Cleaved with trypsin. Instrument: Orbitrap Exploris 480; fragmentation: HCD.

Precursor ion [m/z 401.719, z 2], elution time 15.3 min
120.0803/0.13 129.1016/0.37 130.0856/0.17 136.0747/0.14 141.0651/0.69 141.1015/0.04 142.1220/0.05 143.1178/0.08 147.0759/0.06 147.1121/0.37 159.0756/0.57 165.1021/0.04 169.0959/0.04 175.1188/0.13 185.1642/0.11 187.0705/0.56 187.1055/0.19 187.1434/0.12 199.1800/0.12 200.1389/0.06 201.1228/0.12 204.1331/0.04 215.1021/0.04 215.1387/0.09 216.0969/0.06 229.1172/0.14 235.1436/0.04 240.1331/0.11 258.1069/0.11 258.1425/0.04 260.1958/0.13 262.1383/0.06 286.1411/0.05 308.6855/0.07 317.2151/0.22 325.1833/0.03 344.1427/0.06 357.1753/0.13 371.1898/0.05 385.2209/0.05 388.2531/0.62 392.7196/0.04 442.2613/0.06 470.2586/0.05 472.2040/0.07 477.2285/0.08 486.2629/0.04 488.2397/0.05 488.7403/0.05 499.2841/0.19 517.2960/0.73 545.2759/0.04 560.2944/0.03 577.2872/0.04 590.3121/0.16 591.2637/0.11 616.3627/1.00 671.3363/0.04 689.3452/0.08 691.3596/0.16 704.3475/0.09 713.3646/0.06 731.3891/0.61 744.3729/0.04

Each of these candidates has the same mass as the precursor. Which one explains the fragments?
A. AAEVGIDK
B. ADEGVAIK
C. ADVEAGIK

Answer: C

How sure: high, 99%
Fragment assignments:
m/z 129.1016: y1-H2O
m/z 130.0856: y1-NH3
m/z 147.1121: y1
m/z 159.0756: a2
m/z 187.0705: b2
m/z 187.1055: int. DV-CO
m/z 201.1228: int. VE-CO
m/z 215.1021: int. DV
m/z 229.1172: int. VE
m/z 258.1069: int. EAG
m/z 258.1425: a3
m/z 260.1958: y2
m/z 286.1411: b3
m/z 308.6855: y6²⁺
m/z 317.2151: y3
m/z 344.1427: int. DVE
m/z 357.1753: int. VEAG
m/z 371.1898: int. EAGI
m/z 388.2531: y4
m/z 499.2841: y5-H2O
m/z 517.2960: y5
m/z 616.3627: y6
m/z 731.3891: y7